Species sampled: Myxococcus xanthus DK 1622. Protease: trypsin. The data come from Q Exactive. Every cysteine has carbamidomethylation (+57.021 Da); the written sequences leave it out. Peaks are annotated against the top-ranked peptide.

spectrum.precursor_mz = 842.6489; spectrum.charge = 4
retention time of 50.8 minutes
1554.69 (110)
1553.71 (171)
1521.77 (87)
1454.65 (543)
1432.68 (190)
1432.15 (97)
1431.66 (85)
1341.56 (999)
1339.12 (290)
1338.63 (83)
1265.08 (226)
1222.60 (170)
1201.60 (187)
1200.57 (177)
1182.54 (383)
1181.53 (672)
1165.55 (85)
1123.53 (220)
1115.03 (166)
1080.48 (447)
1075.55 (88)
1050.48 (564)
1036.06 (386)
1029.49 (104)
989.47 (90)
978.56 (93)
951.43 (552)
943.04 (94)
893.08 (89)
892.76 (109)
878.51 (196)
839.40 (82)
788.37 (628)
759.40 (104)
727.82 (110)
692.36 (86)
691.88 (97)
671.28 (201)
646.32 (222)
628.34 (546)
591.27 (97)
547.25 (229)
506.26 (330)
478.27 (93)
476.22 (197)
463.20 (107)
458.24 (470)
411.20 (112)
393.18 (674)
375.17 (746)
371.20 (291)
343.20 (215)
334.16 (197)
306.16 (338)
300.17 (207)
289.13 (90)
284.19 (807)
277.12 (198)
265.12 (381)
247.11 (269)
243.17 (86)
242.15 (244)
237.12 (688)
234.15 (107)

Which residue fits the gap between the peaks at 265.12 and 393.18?
It works out to 128.06, which fits glutamine (Q) (residue mass 128.06).

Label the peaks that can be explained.
y2 +SK = 234.15, y3 +H = 371.20, y4 +S = 458.24, y6 +GL = 628.34, y7 +C = 788.37, y8 +Y = 951.43, y8^2 = 476.22, y9 +E = 1080.48, y10 +T = 1181.53, y10^2 = 591.27, y11 +C = 1341.56, y11^2 = 671.28, y12 +L = 1454.65, y12^2 = 727.82, y13 +V = 1553.71, y18^2 = 1050.48, y21^2 +ATK = 1200.57, y22^2 +E = 1265.08, y23^2 +F = 1338.63, y23^3 = 892.76, y24^2 +W = 1431.66, b2 +YT = 265.12, b3 +Q = 393.18, b4 +I = 506.26, b6 +WF = 839.40, y6-17^2 = 306.16, b2-18 = 247.11, b3-18 = 375.17, a2 = 237.12, a4 = 478.27, internal QI = 242.15, internal FE = 277.12, internal IW = 300.17, internal WF = 334.16, internal TQI = 343.20, internal WFE = 463.20, internal PGTYQ = 547.25, internal PGTYQV = 646.32

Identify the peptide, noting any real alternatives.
{"YTQIWFEATKPGTYQVLCTEYCGLSHSK": 0.99}

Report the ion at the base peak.
It is y11 at m/z 1341.56: the last 11 residues (CTEYCGLSHSK), charge 1+.

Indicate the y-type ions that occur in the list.
y2, y3, y4, y6, y7, y8, y9, y10, y11, y12, y13, y18, y21, y22, y23 and y24.